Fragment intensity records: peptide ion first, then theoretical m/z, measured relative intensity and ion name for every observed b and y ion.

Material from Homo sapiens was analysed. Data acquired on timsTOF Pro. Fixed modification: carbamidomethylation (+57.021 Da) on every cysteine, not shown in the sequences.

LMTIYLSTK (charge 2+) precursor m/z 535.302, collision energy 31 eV
245.132 506 b2
346.180 446 b3
448.277 593 y4
611.340 972 y5
724.424 673 y6
735.411 226 b6
825.472 999 y7
956.512 426 y8

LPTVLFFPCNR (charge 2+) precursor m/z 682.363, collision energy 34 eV
211.144 999 b2
411.260 951 b4
524.344 491 b5
546.245 539 y4
693.314 516 y5
840.382 516 y6
953.466 293 y7
1052.535 373 y8
1153.582 507 y9

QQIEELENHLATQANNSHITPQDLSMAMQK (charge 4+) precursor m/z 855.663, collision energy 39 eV
257.124 542 b2
406.212 387 y3
477.249 426 y4
561.265 728 b9++
574.776 999 y10++
695.321 681 y6
741.378 651 b6
750.371 720 y13++
793.887 681 y14++
850.908 837 y15++
923.432 380 y8
984.463 418 b8
1051.491 434 y9
1093.520 790 y20++
1148.544 496 y10
1150.062 720 y21++
1275.613 527 y23++
1396.676 364 y25++

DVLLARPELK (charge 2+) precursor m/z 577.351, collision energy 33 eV
215.103 734 b2
486.292 405 y4
642.393 619 y5
668.409 398 b6
713.430 974 y6
765.462 354 b7
826.515 885 y7
894.504 999 b8
939.599 563 y8

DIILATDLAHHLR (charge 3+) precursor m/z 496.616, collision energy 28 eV
425.262 933 y3
481.762 999 y8++
517.281 699 y9++
562.321 275 y4
573.823 703 y10++
630.365 693 y11++
633.358 392 y5
746.442 250 y6
861.469 362 y7
962.517 224 y8
1033.554 398 y9